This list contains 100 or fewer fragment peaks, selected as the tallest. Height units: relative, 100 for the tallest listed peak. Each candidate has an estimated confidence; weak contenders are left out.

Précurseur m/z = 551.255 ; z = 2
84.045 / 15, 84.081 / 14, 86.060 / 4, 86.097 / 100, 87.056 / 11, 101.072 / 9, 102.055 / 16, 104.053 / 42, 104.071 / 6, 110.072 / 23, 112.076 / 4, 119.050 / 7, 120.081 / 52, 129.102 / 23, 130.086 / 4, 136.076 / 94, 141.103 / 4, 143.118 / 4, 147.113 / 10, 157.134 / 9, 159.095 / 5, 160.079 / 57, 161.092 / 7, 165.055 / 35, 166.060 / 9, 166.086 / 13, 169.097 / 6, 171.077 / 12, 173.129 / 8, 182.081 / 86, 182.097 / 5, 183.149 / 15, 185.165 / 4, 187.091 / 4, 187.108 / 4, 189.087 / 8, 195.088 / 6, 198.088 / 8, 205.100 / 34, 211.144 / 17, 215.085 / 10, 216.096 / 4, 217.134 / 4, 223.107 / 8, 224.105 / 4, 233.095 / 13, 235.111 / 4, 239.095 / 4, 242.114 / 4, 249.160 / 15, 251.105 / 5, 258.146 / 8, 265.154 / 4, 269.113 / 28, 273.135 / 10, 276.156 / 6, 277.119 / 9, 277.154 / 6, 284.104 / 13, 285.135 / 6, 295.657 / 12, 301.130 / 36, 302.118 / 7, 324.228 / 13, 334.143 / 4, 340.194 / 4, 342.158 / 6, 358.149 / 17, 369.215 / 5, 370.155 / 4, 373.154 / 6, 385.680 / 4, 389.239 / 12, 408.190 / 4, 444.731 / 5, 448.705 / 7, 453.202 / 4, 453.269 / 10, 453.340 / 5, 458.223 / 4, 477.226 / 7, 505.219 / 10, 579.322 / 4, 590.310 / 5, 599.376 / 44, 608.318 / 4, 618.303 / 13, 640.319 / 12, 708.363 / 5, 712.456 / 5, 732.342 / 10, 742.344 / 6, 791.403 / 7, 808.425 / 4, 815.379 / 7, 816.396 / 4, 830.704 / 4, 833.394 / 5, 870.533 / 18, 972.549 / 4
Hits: {"YHGFLNTSY": "99%"}
Modifications: none
Formula: C52H68N12O15
Theoretical neutral mass: 1100.4927 Da
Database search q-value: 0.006
Taxon: Homo sapiens
Observed mass: 1100.495 Da
Order not shown by the fragments: Y1-H2
Peak identities: y(1) = 182.08 | y(2) = 269.11 | y(3) = 370.16 | b(2) = 301.13 | b(3) = 358.15 | b(4) = 505.22 | b(5) = 618.30 | b(6) = 732.34 | b(7) = 833.39 | y(2)-H2O = 251.11 | b(7)-H2O = 815.38 | b(7)-H2O(2+) = 408.19 | a(2) = 273.14 | a(4) = 477.23 | a(5) = 590.31 | internal HGF = 342.16 | Imm-L/I = 86.10 | Imm-N = 87.06 | Imm-H = 110.07 | Imm-F = 120.08 | Imm-Y = 136.08

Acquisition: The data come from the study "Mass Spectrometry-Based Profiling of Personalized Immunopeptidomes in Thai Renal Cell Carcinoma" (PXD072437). Sampled organism(s): Homo sapiens. Which protease was used? None; the peptides were measured undigested. Recorded on Q Exactive HF.